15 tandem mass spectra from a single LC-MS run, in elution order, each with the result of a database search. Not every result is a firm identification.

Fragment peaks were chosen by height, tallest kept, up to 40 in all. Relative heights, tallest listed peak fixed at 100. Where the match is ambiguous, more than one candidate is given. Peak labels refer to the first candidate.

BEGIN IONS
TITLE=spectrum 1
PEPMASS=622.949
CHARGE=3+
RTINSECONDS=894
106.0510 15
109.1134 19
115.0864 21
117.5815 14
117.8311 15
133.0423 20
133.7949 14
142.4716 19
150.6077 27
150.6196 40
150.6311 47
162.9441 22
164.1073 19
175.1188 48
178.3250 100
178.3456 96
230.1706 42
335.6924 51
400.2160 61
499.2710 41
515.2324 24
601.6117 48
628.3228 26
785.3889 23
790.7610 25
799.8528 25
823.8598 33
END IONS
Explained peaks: no assignments
Proposed peptides: not identified

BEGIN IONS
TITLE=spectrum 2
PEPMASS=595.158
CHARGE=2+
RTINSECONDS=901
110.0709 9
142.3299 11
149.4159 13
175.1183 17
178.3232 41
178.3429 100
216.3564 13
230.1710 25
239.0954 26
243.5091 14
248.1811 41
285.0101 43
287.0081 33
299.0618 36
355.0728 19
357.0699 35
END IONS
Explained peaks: no assignments
Proposed peptides: none found

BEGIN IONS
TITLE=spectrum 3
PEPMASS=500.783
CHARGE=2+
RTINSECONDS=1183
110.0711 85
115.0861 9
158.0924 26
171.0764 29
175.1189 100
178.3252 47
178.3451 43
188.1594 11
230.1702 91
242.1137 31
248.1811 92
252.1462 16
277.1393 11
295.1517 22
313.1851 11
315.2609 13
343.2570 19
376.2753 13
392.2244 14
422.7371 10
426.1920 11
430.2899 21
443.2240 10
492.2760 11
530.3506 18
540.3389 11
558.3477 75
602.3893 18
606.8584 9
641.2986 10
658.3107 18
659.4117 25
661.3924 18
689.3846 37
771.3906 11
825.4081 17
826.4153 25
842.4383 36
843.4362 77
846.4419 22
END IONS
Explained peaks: no assignments
Proposed peptides: unidentified

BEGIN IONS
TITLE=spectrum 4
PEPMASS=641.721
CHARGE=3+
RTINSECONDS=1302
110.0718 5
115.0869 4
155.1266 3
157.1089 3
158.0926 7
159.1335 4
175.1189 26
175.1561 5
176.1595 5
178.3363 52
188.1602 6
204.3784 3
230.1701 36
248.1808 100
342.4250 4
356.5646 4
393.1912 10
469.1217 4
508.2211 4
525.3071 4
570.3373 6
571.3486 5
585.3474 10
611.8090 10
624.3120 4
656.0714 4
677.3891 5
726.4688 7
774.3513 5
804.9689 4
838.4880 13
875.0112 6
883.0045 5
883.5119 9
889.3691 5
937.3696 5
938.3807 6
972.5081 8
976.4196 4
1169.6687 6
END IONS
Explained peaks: no assignments
Proposed peptides: no confident match

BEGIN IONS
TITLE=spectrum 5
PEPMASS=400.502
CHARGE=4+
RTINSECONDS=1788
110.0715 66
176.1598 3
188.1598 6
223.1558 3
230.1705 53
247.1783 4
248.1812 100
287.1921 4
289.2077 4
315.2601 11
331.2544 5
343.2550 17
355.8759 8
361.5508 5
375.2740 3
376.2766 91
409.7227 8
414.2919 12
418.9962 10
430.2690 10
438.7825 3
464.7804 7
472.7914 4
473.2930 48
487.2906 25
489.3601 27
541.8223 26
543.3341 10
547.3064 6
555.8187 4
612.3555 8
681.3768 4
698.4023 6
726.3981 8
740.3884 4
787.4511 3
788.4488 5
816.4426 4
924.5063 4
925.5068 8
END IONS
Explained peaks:
- 376.2766: y1 +K[TMT6plex]
- 489.3601: y2 +I
- 487.2906: b5^2
- 555.8187: b6^2 +H
- 612.3555: b7^2 +I
- 547.3064: b6-17^2
- 289.2077: a1
- 110.0715: immonium H
- 230.1705: intact tag
Proposed peptides:
* [TMT6plex]-SK[TMT6plex]PSDHIK[TMT6plex] (very low)
* [TMT6plex]-SK[TMT6plex]PSDHLK[TMT6plex] (very low)
The I/L forms fit the peaks equally well.

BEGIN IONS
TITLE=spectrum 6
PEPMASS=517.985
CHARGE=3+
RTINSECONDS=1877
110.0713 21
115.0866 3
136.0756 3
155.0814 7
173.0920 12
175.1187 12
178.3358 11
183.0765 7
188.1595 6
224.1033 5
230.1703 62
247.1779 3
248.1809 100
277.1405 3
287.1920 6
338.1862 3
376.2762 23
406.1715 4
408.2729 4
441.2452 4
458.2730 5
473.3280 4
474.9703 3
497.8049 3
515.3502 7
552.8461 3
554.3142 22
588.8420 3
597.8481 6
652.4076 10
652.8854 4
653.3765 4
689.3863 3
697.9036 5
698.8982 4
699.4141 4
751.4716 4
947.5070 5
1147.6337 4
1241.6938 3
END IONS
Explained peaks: no assignments
Proposed peptides: unassigned

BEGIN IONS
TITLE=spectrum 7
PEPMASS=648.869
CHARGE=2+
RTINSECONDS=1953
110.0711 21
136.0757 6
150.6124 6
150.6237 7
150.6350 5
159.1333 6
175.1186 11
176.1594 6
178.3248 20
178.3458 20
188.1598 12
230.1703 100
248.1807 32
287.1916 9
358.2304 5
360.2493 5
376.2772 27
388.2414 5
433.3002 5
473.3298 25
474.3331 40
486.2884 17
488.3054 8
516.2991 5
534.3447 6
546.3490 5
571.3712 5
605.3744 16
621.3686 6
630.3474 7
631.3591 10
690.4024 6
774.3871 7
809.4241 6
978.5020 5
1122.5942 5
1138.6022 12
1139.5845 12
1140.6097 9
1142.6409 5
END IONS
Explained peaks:
- 376.2772: y1 +K[TMT6plex]
- 287.1916: b1 +[TMT6plex]-G
- 388.2414: b2 +T
- 516.2991: b4 +GA
- 630.3474: b5 +N
- 774.3871: b7 +GS
- 360.2493: a2
- 488.3054: a4
- 230.1703: intact tag
Proposed peptides:
* [TMT6plex]-GTGANGSFK[TMT6plex] (high)
Elemental formula: C51[13C]8H95N13[15N]2O17
Monoisotopic mass: 1295.7239 Da
From protein: Histone H1.10 (H1-10, Q92522)

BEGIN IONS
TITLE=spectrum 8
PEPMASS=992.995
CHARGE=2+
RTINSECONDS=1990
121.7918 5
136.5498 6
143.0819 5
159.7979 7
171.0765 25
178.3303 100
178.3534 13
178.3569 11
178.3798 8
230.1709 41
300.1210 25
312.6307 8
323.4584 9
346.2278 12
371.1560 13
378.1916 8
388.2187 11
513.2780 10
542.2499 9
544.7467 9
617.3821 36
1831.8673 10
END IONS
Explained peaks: no assignments
Proposed peptides: no confident match

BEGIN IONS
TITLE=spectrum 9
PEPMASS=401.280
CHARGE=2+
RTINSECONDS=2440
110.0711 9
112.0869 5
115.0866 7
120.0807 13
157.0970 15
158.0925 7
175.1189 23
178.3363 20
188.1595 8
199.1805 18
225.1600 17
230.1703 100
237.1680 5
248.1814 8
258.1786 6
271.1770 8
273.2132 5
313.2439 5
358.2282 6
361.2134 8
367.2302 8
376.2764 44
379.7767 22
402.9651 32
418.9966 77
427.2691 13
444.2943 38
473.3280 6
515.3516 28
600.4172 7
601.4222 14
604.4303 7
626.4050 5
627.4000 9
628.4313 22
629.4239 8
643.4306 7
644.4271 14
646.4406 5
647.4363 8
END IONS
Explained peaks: no assignments
Proposed peptides: unknown

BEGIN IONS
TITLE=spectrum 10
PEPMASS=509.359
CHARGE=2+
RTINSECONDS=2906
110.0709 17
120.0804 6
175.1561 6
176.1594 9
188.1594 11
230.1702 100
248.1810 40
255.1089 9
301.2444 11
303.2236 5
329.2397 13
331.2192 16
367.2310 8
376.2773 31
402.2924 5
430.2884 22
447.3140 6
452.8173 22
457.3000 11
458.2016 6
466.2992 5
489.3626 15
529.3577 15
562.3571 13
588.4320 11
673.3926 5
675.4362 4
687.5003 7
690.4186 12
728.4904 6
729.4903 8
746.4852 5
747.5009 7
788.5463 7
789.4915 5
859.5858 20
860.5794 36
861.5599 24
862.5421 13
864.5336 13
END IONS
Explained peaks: no assignments
Proposed peptides: unidentified

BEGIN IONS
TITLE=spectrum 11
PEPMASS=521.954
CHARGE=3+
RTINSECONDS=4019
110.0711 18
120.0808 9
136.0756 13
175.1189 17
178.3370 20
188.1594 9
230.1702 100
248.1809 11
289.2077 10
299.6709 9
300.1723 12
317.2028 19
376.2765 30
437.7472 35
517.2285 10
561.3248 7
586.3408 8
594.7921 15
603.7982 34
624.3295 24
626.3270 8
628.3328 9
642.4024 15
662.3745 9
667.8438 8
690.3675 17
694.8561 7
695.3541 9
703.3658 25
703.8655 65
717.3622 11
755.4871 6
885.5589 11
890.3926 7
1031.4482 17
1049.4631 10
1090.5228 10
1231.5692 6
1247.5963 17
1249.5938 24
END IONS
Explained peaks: no assignments
Proposed peptides: not identified

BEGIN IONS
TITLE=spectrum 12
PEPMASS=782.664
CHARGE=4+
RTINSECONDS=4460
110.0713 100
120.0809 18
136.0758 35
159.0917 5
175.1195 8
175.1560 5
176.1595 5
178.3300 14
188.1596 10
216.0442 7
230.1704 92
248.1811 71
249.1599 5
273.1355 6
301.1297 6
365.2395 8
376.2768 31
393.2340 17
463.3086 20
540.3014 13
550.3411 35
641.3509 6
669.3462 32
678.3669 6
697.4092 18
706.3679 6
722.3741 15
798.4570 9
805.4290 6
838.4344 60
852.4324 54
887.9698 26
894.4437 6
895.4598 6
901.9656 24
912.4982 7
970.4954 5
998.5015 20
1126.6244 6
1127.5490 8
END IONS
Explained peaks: no assignments
Proposed peptides: no reliable match

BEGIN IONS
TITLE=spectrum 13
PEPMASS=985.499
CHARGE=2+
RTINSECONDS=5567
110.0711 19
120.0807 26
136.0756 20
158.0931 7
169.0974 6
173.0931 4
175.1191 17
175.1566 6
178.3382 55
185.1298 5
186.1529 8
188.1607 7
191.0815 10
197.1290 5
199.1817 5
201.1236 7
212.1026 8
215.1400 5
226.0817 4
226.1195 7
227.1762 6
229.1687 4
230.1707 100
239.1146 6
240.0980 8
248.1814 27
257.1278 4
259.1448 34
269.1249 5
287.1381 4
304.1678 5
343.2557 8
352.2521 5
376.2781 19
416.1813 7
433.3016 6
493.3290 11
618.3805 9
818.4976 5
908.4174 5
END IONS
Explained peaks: no assignments
Proposed peptides: not identified

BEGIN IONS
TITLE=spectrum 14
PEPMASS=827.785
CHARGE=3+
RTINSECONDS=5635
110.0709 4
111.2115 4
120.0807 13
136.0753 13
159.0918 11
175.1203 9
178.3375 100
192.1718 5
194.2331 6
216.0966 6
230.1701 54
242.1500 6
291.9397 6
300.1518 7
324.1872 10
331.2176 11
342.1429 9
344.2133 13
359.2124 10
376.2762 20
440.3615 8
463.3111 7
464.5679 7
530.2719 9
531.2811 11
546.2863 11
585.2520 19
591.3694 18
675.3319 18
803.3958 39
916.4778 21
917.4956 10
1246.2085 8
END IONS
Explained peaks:
- 376.2762: y1 +K[TMT6plex]
- 463.3111: y2 +S
- 591.3694: y3 +Q
- 344.2133: b1 +[TMT6plex]-N
- 546.2863: b3 +MA
- 675.3319: b4 +E
- 803.3958: b5 +Q
- 916.4778: b6 +I
- 136.0753: immonium Y
- 230.1701: intact tag
Proposed peptides:
* [TMT6plex]-NMAEQIIQEIYSQIQSK[TMT6plex] (high)
Elemental formula: C103[13C]8H183N25[15N]2O34S
Monoisotopic mass: 2480.3351 Da
From protein: Transketolase (TKT, P29401)

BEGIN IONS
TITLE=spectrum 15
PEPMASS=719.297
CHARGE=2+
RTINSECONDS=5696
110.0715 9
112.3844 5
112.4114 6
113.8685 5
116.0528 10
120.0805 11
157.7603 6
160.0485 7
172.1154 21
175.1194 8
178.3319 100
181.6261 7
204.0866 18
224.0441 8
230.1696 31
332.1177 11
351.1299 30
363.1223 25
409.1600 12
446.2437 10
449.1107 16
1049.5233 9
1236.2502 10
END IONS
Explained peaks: no assignments
Proposed peptides: unassigned

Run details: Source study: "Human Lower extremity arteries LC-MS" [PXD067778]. Sample origin: Homo sapiens. Recorded for this sample: material: lower extremity artery. Proteins were cut into peptides with trypsin. Acquisition: HCD on TripleTOF 5600.